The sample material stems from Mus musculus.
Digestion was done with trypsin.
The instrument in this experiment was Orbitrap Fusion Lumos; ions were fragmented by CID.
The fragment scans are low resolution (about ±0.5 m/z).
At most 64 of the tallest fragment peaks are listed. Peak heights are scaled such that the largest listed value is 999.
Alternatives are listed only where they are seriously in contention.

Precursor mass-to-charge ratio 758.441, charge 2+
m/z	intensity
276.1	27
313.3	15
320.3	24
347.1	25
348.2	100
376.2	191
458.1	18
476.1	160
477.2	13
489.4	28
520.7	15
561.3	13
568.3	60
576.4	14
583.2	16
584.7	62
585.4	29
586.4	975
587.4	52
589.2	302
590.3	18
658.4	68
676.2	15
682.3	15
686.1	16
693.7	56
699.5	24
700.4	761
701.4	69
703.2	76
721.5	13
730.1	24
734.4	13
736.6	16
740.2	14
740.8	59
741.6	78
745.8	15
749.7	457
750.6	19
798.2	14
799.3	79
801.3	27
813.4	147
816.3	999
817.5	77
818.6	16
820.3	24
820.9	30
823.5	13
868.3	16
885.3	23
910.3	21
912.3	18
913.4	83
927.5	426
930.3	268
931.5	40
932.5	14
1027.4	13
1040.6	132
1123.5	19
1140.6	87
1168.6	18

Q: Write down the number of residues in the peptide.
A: 11 residues.

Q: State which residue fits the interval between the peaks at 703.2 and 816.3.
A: The gap equals 113.1 and corresponds to leucine or isoleucine (L/I), which has a residue mass of 113.1.

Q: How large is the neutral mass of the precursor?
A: Subtract 1.00728 from the m/z and multiply the result by 2: 1514.867 Da.

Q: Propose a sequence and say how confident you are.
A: [Acetyl]-SAFQINLNPLK[TMT6plex]
Estimated confidence: 99%

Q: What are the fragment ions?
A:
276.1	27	n/a
313.3	15	n/a
320.3	24	n/a
347.1	25	n/a
348.2	100	b3
376.2	191	y1
458.1	18	n/a
476.1	160	b4
477.2	13	b4 iso1
489.4	28	y2
520.7	15	n/a
561.3	13	n/a
568.3	60	y3-H2O
576.4	14	n/a
583.2	16	n/a
584.7	62	y8++
585.4	29	n/a
586.4	975	y3
587.4	52	y3 iso1
589.2	302	b5
590.3	18	b5 iso1
658.4	68	y9++
676.2	15	n/a
682.3	15	n/a
686.1	16	n/a
693.7	56	n/a
699.5	24	n/a
700.4	761	y4
701.4	69	y4 iso1
703.2	76	b6
721.5	13	n/a
730.1	24	n/a
734.4	13	n/a
736.6	16	n/a
740.2	14	n/a
740.8	59	n/a
741.6	78	n/a
745.8	15	n/a
749.7	457	prec-H2O++
750.6	19	n/a
798.2	14	n/a
799.3	79	b7-NH3
801.3	27	n/a
813.4	147	y5
816.3	999	b7
817.5	77	b7 iso1
818.6	16	n/a
820.3	24	n/a
820.9	30	n/a
823.5	13	n/a
868.3	16	n/a
885.3	23	n/a
910.3	21	n/a
912.3	18	n/a
913.4	83	b8-NH3
927.5	426	y6
930.3	268	b8
931.5	40	b8 iso1
932.5	14	n/a
1027.4	13	b9
1040.6	132	y7
1123.5	19	n/a
1140.6	87	b10
1168.6	18	n/a

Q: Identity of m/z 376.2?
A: m/z 376.2 is identified as y1, representing the last residue (K), charge 1+.

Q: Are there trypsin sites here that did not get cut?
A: No.

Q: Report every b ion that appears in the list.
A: b3, b4, b5, b6, b7, b8, b9 and b10.

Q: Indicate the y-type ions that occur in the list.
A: y1, y2, y3, y4, y5, y6, y7, y8 and y9.